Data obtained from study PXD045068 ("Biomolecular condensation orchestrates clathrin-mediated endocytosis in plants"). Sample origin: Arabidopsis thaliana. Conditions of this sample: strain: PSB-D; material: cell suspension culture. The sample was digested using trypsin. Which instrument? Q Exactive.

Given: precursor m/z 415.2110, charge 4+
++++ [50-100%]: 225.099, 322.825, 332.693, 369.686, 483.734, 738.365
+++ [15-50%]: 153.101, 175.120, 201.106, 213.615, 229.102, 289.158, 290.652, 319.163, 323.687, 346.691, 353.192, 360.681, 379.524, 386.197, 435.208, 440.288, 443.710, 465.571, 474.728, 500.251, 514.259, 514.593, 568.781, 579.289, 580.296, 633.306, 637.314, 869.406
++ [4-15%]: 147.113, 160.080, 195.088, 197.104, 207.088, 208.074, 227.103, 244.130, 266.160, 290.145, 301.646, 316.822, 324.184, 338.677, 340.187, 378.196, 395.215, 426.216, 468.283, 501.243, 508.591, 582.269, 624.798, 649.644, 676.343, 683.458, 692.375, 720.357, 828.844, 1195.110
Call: SHKPEIPMTGPGHGGR
Estimated confidence: 99%
Monoisotopic mass: 1656.8155 Da
Mass error: -0.3 ppm
Share of listed intensity explained: 61%
Cleavages seen: 11 of 15
Neutral mass: 1656.815 Da
Peak identities: y1 175.120, GH internal 195.088, a2 197.104, PM-CO internal 201.106, b2-H2O 207.088, y4²⁺ 213.615, b2 225.099, PE internal 227.103, PM internal 229.102, HK internal 266.160, y3 289.158, b5²⁺ 290.145, y6²⁺ 290.652, y7²⁺ 319.163, y10³⁺ 322.825, PEI internal 340.187, b6²⁺ 346.691, b3 353.192, y8-H2O²⁺ 360.681, y8²⁺ 369.686, b7²⁺ 395.215, y9²⁺ 435.208, KPEI internal 468.283, y10-H2O²⁺ 474.728, y10²⁺ 483.734, b5 579.289, y6 580.296, y7 637.314, b6 692.375, y8-H2O 720.357, y8 738.365, y9 869.406